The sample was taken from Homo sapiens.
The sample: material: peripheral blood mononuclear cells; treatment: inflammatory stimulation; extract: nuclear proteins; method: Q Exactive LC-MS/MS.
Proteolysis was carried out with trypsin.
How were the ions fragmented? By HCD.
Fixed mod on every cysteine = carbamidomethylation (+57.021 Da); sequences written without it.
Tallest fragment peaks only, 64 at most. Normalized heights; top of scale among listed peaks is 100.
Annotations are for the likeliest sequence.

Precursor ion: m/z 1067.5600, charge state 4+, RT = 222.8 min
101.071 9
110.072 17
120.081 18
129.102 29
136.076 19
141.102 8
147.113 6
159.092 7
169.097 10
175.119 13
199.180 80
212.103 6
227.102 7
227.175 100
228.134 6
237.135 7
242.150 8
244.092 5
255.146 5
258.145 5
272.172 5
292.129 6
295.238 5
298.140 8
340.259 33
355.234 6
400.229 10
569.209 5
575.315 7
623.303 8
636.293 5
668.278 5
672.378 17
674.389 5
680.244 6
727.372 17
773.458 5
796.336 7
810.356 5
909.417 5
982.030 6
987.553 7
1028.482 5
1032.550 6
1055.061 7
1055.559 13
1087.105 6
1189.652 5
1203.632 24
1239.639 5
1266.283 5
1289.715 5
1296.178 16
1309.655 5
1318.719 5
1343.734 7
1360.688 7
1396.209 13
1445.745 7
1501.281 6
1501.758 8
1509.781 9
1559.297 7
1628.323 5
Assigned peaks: 175.119 (y1 +R), 272.172 (y2 +P), 400.229 (y3 +Q), 727.372 (y6 +PTE), 1343.734 (y11), 672.378 (y11++), 1055.061 (y17++), 1203.632 (y20++ +PAE), 1296.178 (y23++ +GGA), 1360.688 (y24++ +E), 1396.209 (y25++ +A), 1445.745 (y26++ +V), 1509.781 (y27++ +Q), 1559.297 (y28++ +V), 1309.655 (y35+++), 227.175 (b2 +LL), 340.259 (b3 +L), 575.315 (b10++), 255.146 (y2-NH3), 1501.281 (y27-NH3++), 199.180 (a2), 141.102 (internal AP-CO), 169.097 (internal AP), 228.134 (internal VQ), 237.135 (internal VH), 242.150 (internal LQ), 244.092 (internal QD), 298.140 (internal PAE), 355.234 (internal LLQ), 101.071 (imm. Q), 110.072 (imm. H), 120.081 (imm. F), 136.076 (imm. Y), 1055.559 (y17++ isotope)
Suggested sequence: LLLLQDCGVHVQVAEGGAPAEFYLQVDRFSLLPTEQPR picked at isotope +1
Confidence: 0.90
Mods: only the fixed ones | Cleavages seen: 15 of 37 | Species: Homo sapiens | Neutral mass: 4266.211 Da (M+1 peak) | Stretches of unproven order: L4-H10, G16-A18, P19-E21, F22-D27, R28-L32, P33-E35